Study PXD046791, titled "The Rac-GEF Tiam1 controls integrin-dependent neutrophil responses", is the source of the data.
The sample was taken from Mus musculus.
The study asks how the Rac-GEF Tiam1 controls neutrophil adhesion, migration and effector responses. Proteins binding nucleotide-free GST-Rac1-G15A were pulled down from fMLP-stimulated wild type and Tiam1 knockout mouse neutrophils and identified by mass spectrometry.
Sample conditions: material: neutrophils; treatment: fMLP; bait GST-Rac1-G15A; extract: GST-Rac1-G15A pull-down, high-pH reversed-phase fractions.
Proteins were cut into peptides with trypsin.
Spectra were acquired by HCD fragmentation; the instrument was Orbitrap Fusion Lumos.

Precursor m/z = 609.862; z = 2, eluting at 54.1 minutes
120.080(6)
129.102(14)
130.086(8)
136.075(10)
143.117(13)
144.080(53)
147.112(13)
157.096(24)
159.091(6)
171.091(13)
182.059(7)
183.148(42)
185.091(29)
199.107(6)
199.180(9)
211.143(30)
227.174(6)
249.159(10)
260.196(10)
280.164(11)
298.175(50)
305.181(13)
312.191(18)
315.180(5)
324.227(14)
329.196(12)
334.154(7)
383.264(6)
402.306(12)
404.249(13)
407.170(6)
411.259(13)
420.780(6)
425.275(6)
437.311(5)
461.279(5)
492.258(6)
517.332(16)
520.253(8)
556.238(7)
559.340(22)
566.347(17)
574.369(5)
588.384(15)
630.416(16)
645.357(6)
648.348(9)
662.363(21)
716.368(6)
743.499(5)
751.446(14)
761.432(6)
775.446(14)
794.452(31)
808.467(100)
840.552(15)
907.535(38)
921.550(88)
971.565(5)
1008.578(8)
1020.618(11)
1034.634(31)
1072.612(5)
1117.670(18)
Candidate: SPILGYWK(+14.02)IK
Conf.: probable, 90%
Runners-up: none
Modified residues: methylation on K8 | Elemental formula: C61H95N13O13 | Calculated mass: 1217.7172 Da | Intensity explained: 58% | Backbone bonds with an ion: 9 of 9 | Source protein: Glutathione S-transferase class-mu 26 kDa isozyme (P08515) | Residues: 2-11 | Neutral mass: 1217.709 Da
Fragment annotation:
m/z 129.102: y(1)-18
m/z 130.086: y(1)-17
m/z 136.075: immonium Y
m/z 147.112: y(1)
m/z 157.096: a(2)
m/z 159.091: immonium W
m/z 183.148: internal PI-28
m/z 185.091: b(2)
m/z 199.180: internal IL-28
m/z 211.143: internal PI
m/z 227.174: internal IL
m/z 260.196: y(2)
m/z 280.164: b(3)-18
m/z 298.175: b(3)
m/z 324.227: internal PIL
m/z 329.196: internal WK(+14.02)
m/z 383.264: a(4)
m/z 402.306: y(3)
m/z 407.170: internal GYW
m/z 411.259: b(4)
m/z 461.279: y(7)(2+)
m/z 492.258: internal YWK(+14.02)
m/z 520.253: internal LGYW
m/z 566.347: y(9)(2+)
m/z 588.384: y(4)
m/z 751.446: y(5)
m/z 808.467: y(6)
m/z 921.550: y(7)
m/z 1034.634: y(8)
m/z 1072.612: b(9)